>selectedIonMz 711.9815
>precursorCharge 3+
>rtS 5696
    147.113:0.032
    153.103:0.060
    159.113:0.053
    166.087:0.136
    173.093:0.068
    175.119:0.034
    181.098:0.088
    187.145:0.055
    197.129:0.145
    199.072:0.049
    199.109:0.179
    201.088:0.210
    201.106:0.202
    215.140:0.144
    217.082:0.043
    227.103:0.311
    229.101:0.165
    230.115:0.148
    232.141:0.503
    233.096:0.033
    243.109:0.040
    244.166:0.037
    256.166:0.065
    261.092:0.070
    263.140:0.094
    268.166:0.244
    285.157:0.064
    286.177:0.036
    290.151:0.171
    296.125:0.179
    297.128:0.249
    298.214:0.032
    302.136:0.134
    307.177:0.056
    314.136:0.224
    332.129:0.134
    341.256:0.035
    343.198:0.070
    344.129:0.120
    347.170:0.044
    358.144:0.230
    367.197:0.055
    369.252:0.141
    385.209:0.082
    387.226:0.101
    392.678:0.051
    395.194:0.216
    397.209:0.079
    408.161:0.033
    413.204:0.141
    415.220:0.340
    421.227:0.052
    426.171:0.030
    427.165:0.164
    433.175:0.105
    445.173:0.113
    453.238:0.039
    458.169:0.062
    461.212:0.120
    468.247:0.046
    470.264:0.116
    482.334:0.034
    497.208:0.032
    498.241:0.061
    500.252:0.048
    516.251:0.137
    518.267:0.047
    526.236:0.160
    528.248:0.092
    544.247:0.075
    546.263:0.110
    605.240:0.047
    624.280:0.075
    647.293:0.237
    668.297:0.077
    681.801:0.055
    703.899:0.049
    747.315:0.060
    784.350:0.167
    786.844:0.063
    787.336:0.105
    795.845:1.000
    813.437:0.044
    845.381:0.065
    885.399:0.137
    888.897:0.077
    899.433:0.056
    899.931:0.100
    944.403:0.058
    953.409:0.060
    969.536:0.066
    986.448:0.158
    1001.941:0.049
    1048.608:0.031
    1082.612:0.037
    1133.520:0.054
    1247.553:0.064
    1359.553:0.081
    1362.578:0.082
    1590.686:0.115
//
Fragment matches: 175.119 [y1 +R], 232.141 [y2 +G], 347.170 [y3 +D], 461.212 [y4 +N], 647.293 [y5 +W], 784.350 [y6 +H], 392.678 [y6(2+)], 885.399 [y7 +T], 986.448 [y8 +T], 1133.520 [y9 +F], 1247.553 [y10 +N], 624.280 [y10(2+)], 1362.578 [y11 +D], 681.801 [y11(2+)], 747.315 [y12(2+) +M], 1590.686 [y13 +P], 795.845 [y13(2+)], 845.381 [y14(2+) +V], 888.897 [y15(2+) +S], 953.409 [y16(2+) +E], 1001.941 [y17(2+) +P], 668.297 [y17(3+)], 229.101 [b2 +MP], 358.144 [b3 +E], 445.173 [b4 +S], 544.247 [b5 +V], 786.844 [y13-H2O(2+)], 787.336 [y13-NH3(2+)], 944.403 [y16-H2O(2+)], 427.165 [b4-H2O], 526.236 [b5-H2O], 201.106 [a2], 516.251 [a5], 197.129 [int. VP], 199.072 [int. ES-H2O], 199.109 [int. PE-CO], 217.082 [int. ES], 227.103 [int. PE], 296.125 [int. PES-H2O], 314.136 [int. PES], 344.129 [int. PMD], 413.204 [int. PESV], 458.169 [int. PMDN], 605.240 [int. PMDNF]
Candidate peptides: {"MPESVPMDNFTTHWNDGR": "99%"}
PTMs: none
Theoretical neutral mass: 2132.9044 Da
Error: +8.5 ppm
Explained intensity: 56%
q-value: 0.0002
Species: Nematostella vectensis
Neutral mass: 2132.923 Da

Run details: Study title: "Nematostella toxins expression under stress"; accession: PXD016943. Source organism: Nematostella vectensis. Sample details: material: whole polyps (3 females pooled); strain: North Carolina population; treatment: control (20 °C, normal conditions). Digestion enzyme: trypsin. MS instrument: Q Exactive | fragmentation: HCD.